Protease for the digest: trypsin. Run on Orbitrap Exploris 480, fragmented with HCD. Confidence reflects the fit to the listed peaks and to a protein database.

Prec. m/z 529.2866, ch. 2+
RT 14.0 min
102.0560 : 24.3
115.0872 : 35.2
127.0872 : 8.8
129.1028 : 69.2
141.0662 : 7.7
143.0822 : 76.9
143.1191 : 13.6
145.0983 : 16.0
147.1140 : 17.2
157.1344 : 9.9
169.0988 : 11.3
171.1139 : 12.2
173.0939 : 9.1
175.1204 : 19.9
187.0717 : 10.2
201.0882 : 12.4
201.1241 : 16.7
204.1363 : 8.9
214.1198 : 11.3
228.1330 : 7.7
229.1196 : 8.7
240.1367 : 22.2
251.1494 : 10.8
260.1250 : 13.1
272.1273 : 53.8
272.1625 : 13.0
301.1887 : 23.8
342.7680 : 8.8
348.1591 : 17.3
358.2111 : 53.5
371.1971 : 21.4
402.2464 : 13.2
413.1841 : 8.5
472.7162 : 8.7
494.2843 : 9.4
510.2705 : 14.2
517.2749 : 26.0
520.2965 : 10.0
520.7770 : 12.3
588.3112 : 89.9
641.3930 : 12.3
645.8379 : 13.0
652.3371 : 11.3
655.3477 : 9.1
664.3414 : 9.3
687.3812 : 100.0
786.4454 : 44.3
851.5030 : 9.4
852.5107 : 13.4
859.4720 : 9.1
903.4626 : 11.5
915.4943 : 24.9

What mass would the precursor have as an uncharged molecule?
In daltons, 1056.559, from (m/z − 1.00728) × 2.

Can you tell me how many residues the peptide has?
10 amino acid residues.

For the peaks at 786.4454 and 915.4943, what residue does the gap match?
The separation is 129.0489, consistent with glutamate (E) at residue mass 129.0426.

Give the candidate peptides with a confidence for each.
  AAEVVADQVR, firm

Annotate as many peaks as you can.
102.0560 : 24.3 immonium E
115.0872 : 35.2 a2
127.0872 : 8.8 none
129.1028 : 69.2 none
141.0662 : 7.7 none
143.0822 : 76.9 b2
143.1191 : 13.6 internal-VA-CO
145.0983 : 16.0 none
147.1140 : 17.2 none
157.1344 : 9.9 none
169.0988 : 11.3 none
171.1139 : 12.2 internal-VA
173.0939 : 9.1 internal-AE-CO
175.1204 : 19.9 y1
187.0717 : 10.2 internal-AD
201.0882 : 12.4 internal-AE
201.1241 : 16.7 internal-EV-CO
204.1363 : 8.9 none
214.1198 : 11.3 none
228.1330 : 7.7 internal-QV
229.1196 : 8.7 internal-EV
240.1367 : 22.2 none
251.1494 : 10.8 none
260.1250 : 13.1 none
272.1273 : 53.8 b3
272.1625 : 13.0 none
301.1887 : 23.8 none
342.7680 : 8.8 none
348.1591 : 17.3 none
358.2111 : 53.5 none
371.1971 : 21.4 b4
402.2464 : 13.2 y3
413.1841 : 8.5 none
472.7162 : 8.7 none
494.2843 : 9.4 none
510.2705 : 14.2 none
517.2749 : 26.0 y4
520.2965 : 10.0 none
520.7770 : 12.3 p-NH3²⁺
588.3112 : 89.9 y5
641.3930 : 12.3 none
645.8379 : 13.0 none
652.3371 : 11.3 none
655.3477 : 9.1 none
664.3414 : 9.3 none
687.3812 : 100.0 y6
786.4454 : 44.3 y7
851.5030 : 9.4 none
852.5107 : 13.4 none
859.4720 : 9.1 none
903.4626 : 11.5 none
915.4943 : 24.9 y8

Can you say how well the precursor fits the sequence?
Using the theoretical m/z of 529.2855, one obtains an error of +2.1 ppm.